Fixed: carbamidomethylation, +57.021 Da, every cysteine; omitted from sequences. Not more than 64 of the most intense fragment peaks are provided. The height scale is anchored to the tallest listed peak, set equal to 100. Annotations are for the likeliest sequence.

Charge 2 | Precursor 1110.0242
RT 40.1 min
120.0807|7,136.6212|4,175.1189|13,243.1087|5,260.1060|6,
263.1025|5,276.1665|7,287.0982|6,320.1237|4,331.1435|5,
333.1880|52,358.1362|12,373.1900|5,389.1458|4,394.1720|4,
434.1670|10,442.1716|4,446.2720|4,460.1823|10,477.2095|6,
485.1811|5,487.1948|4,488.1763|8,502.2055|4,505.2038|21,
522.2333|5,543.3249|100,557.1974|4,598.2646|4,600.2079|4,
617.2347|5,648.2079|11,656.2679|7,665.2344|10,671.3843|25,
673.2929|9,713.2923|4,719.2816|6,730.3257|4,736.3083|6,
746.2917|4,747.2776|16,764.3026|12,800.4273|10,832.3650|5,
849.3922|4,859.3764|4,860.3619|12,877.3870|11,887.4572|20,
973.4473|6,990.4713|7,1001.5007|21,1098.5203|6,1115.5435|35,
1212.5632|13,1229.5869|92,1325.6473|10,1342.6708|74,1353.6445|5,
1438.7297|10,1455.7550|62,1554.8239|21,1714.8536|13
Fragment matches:
- 120.0807: immonium F
- 175.1189: y1
- 243.1087: internal GNA
- 260.1060: internal CV
- 263.1025: b2
- 276.1665: y2
- 287.0982: internal DGN
- 320.1237: b3
- 331.1435: internal ACV
- 333.1880: y3
- 358.1362: internal DGNA
- 373.1900: internal CVL
- 434.1670: b4
- 446.2720: y4
- 477.2095: a5
- 487.1948: b5-H2O
- 488.1763: b5-NH3
- 505.2038: b5
- 543.3249: y5
- 648.2079: b6-NH3
- 665.2344: b6
- 671.3843: y6
- 736.3083: a7
- 746.2917: b7-H2O
- 747.2776: b7-NH3
- 764.3026: b7
- 800.4273: y7
- 849.3922: a8
- 859.3764: b8-H2O
- 860.3619: b8-NH3
- 877.3870: b8
- 887.4572: y8
- 973.4473: b9-NH3
- 990.4713: b9
- 1001.5007: y9
- 1098.5203: y10-NH3
- 1115.5435: y10
- 1212.5632: y11-NH3
- 1229.5869: y11
- 1325.6473: y12-NH3
- 1342.6708: y12
- 1438.7297: y13-NH3
- 1455.7550: y13
- 1554.8239: y14
- 1714.8536: y15
Peptide matches:
  FDGNACVLLNNNSEQPIGTR (prob. 50%)
  FDGNACVILNNNSEQPIGTR (prob. 50%)
The I/L forms fit the peaks equally well.

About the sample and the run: Digestion: trypsin. Setup: Orbitrap Exploris 480, HCD.